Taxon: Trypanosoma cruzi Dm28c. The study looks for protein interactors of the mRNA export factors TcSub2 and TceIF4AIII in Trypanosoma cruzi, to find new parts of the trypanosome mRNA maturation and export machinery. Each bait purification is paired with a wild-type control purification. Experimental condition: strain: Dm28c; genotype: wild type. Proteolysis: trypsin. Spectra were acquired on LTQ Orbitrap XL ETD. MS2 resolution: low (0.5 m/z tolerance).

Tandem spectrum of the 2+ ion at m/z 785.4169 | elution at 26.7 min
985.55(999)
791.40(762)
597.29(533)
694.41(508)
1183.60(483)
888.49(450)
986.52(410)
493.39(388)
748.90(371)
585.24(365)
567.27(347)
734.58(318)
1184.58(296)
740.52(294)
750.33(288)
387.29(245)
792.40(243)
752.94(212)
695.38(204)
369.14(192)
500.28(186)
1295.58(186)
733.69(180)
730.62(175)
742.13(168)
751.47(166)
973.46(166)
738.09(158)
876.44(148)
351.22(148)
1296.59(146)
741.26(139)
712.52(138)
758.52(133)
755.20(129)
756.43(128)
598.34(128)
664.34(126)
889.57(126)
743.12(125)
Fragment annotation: 500.28: y4, 597.29: y5, 694.41: y6, 791.40: y7, 888.49: y8, 985.55: y9, 493.39: y9(2+), 1183.60: y11, 387.29: b3, 585.24: b5, 876.44: b8, 973.46: b9, 1295.58: b12, 369.14: b3-H2O, 567.27: b5-H2O, 664.34: b6-H2O, 712.52: b13(2+) or y13-H2O(2+), 598.34: y5+i, 695.38: y6+i, 792.40: y7+i, 889.57: y8+i, 986.52: y9+i, 1184.58: y11+i, 1296.59: b12+i
Rank 1: KEEPTPPPPPPQQK (very strong, 99%)
Modified residues: none | Calculated monoisotopic mass: 1568.8199 Da | Precursor mass error: -0.4 ppm | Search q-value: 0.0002 | Source protein: Putative I/6 autoantigen (TCDM_09935, V5D4J9) | Position in protein: 58-71 | Precursor neutral mass: 1568.819 Da